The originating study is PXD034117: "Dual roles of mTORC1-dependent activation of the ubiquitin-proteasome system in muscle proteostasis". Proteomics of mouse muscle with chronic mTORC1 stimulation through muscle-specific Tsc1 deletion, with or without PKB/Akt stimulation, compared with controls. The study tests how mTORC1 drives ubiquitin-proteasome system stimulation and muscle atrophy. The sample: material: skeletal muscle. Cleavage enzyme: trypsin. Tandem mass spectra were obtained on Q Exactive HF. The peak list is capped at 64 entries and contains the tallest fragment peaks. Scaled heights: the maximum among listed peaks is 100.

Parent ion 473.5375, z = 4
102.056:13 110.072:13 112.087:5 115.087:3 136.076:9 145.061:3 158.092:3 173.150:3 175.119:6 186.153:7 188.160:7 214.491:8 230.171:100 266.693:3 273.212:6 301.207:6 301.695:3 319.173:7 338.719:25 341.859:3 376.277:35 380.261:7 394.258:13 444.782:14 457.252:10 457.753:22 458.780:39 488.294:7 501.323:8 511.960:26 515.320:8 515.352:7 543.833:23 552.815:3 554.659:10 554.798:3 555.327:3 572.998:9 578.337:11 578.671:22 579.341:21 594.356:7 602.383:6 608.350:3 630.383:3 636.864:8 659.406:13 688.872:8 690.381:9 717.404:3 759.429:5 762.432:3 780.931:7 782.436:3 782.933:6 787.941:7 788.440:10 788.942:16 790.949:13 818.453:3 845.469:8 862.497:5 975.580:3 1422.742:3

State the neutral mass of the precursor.
From (m/z − 1.00728) × 4 we get 1890.121 Da.

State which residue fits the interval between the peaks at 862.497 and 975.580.
Difference 113.083, in line with leucine or isoleucine (L/I) (residue mass 113.084).

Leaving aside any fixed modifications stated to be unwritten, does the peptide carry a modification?
Yes. Reportable: a TMT 6/10/11-plex tag on the N-terminus, a TMT 6/10/11-plex tag on K2 and a TMT 6/10/11-plex tag on K11.

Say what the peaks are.
immonium E = 102.056, immonium R-NH3 = 112.087, intact tag = 230.171, y2++ = 266.693, a1 = 273.212, b1 = 301.207, y3-NH3++ = 301.695, y4++ = 338.719, y1 = 376.277, b3++ = 394.258, b4++ = 458.780, y7++ = 488.294, b5++ = 515.320, y2-NH3 = 515.352, b6++ = 543.833, y8++ = 552.815, y3-NH3 = 602.383, b7++ = 608.350, b8++ = 636.864, y4-NH3 = 659.406, y5-NH3 = 788.440, y6-NH3 = 845.469, y6 = 862.497, y7 = 975.580

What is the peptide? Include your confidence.
(+229.16)-AK(+229.16)EELGEGSRK(+229.16), probability 0.99

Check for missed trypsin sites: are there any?
missed=2; after K2 and R10.

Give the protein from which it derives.
Trimeric intracellular cation channel type A (Tmem38a, Q3TMP8), residues 281 to 291.

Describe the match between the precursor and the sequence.
The calculated m/z comes out at 473.5359, for an error of +3.5 ppm.

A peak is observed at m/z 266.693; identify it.
The peak at m/z 266.693 is the ion y2++, which here means the last 2 residues (RK), charge 2+.